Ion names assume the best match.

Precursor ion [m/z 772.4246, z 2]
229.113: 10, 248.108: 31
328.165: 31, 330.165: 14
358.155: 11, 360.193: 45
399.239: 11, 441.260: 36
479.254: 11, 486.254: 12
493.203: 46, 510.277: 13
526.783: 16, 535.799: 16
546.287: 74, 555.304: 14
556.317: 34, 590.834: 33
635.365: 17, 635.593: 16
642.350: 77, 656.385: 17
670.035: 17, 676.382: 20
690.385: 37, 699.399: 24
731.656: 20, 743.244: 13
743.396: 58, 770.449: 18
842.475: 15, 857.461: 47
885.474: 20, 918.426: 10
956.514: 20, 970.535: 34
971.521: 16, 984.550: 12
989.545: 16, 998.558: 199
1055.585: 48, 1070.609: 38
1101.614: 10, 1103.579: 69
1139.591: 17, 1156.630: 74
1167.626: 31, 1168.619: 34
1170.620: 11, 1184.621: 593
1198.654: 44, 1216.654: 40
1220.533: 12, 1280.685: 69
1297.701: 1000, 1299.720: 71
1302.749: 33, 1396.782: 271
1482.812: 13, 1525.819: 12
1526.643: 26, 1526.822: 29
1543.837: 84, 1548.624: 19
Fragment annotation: {"399.239": "int. WLV", "486.254": "y8-H2O^2", "546.287": "y4", "555.304": "b5", "642.350": "b6", "690.385": "b12-NH3^2", "770.449": "b7", "885.474": "b8", "971.521": "y8-H2O", "989.545": "y8", "998.558": "b9", "1103.579": "y9", "1167.626": "b10-NH3", "1168.619": "b10-NH3+i", "1184.621": "b10", "1198.654": "y10-H2O", "1216.654": "y10", "1280.685": "b11-NH3", "1297.701": "b11", "1396.782": "b12", "1543.837": "precursor"}
Assignment: DLVLNSKDIWLVE, probability 0.99
Modifications: none
Monoisotopic mass: 1542.8294 Da
Precursor mass error: +3.4 ppm
Matched intensity: 71%
Taxon: Caenorhabditis elegans

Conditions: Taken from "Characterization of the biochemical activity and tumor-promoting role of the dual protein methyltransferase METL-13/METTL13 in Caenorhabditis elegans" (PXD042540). organism=Caenorhabditis elegans. The digest was prepared with Glu-C.